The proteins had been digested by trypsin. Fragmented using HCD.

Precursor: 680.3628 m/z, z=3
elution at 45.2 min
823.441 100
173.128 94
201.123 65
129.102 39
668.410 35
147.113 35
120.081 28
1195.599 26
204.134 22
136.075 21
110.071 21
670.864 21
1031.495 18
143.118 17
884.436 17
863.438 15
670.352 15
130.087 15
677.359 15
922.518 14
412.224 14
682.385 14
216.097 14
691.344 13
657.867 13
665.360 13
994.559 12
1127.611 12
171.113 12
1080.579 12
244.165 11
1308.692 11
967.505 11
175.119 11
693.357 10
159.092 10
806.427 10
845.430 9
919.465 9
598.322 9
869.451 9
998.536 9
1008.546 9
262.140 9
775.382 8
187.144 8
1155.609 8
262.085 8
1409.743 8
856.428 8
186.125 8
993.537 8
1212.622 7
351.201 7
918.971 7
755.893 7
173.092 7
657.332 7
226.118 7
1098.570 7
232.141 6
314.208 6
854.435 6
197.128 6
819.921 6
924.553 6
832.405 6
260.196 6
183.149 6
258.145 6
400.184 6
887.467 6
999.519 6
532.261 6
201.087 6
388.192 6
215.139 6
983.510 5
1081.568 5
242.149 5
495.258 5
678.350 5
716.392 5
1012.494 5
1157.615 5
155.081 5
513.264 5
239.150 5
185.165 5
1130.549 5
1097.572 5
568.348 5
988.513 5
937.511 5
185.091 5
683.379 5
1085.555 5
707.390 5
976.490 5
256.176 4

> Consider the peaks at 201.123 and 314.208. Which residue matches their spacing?
The distance between the peaks is 113.085, which fits the residue mass of leucine or isoleucine (L/I), 113.084.

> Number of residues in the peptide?
It has 19 residues.

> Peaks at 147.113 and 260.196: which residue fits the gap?
Peak-to-peak difference 113.083; matches leucine or isoleucine (L/I), residue mass 113.084.

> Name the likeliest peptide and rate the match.
SLISQTTIDSAVPQHNSLK, very high

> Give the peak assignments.
110.07 [imm. H] | 129.10 [y1-H2O+] | 130.09 [y1-NH3+] | 143.12 [internal-AV-CO] | 147.11 [y1+] | 171.11 [internal-AV] | 173.13 [a2+] | 187.14 [internal-TI-CO] | 197.13 [internal-VP] | 201.12 [b2+] | 215.14 [internal-TI] | 216.10 [internal-SQ] | 226.12 [internal-PQ] | 258.15 [internal-SAV] | 260.20 [y2+] | 314.21 [b3+] | 412.22 [y7++] | 598.32 [y5+] | 755.89 [y14++] | 806.43 [y7-NH3+] | 819.92 [y15++] | 823.44 [y7+] | 854.44 [y16-H2O++] | 863.44 [y16++] | 922.52 [y8+] | 967.51 [y18-H2O++] | 993.54 [y9+] | 1080.58 [y10+] | 1195.60 [y11+] | 1308.69 [y12+] | 1409.74 [y13+]

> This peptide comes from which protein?
Protein prenyltransferase alpha subunit repeat containing 1 (Ptar1, A0A494B9V8, Mus musculus), residues 246 to 264.

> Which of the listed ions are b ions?
b2 and b3.

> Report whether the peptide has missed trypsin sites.
Missed sites: 0.